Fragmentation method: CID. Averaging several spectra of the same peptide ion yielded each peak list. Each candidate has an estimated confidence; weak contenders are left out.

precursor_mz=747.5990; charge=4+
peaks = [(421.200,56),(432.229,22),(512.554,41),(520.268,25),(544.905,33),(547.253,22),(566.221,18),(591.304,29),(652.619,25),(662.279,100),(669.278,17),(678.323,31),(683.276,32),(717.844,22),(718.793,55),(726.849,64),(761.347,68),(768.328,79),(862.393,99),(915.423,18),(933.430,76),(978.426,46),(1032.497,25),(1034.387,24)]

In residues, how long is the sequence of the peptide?
27 residues.

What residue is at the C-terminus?
Arginine (R).

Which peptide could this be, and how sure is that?
(ac)-MEHDAHAEAPPHAVPPPEVATVDDWAR (prob. 99%)

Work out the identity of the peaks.
432.229 [y3], 547.253 [y4], 662.279 [y5], 761.347 [y6], 862.393 [y7], 933.430 [y8], 1032.497 [y9], 678.323 [y12^2+], 726.849 [y13^2+], 1034.387 [b9], 566.221 [b10^2+], 683.276 [b12^2+], 718.793 [b13^2+], 768.328 [b14^2+], 512.554 [b14^3+], 544.905 [b15^3+], 978.426 [b18^2+], 652.619 [b18^3+], 915.423 [y8-H2O], 717.844 [y13-H2O^2+], 421.200 [internal PPPE], 520.268 [internal PPPEV], 591.304 [internal PPPEVA]

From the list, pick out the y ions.
y3, y4, y5, y6, y7, y8, y9, y12 and y13.

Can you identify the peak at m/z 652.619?
m/z 652.619 represents b18^3+, namely the first 18 residues (MEHDAHAEAPPHAVPPPE), charge 3+.

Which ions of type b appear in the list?
b9, b10, b12, b13, b14, b15 and b18.